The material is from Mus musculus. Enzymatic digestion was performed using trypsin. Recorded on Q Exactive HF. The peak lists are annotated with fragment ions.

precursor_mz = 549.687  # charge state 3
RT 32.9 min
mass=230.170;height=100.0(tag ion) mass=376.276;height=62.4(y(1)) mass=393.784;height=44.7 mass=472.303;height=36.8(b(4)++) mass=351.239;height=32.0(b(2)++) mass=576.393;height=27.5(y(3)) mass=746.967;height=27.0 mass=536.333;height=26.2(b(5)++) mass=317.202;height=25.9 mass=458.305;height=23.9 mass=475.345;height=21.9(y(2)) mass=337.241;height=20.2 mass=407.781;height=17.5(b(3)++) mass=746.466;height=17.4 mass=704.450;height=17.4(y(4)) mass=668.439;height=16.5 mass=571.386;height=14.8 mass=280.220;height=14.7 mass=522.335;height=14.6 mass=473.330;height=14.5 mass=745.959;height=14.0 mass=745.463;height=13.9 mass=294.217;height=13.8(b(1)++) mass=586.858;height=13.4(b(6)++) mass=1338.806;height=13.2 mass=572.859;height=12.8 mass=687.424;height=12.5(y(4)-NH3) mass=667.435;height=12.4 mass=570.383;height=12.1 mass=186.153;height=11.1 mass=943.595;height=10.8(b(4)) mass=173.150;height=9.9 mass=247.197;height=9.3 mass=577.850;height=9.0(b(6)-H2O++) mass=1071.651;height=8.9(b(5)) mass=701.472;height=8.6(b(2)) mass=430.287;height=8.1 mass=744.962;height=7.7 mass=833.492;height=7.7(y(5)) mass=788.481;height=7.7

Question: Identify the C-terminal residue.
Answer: That is lysine (K).

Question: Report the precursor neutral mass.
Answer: Result 1646.039 Da; calc: (m/z − 1.00728) × 3.

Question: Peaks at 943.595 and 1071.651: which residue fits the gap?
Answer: Here the gap is 128.056, a match for glutamine (Q) with its residue mass of 128.059.

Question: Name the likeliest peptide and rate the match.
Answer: [TMT6plex]-K[TMT6plex]NLEQTVK[TMT6plex] (prob. 99%)

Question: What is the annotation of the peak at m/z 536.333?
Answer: Assignment for m/z 536.333: b(5)++, i.e. the first 5 residues (KNLEQ), charge 2+.

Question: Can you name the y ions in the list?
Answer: y1, y2, y3, y4 and y5.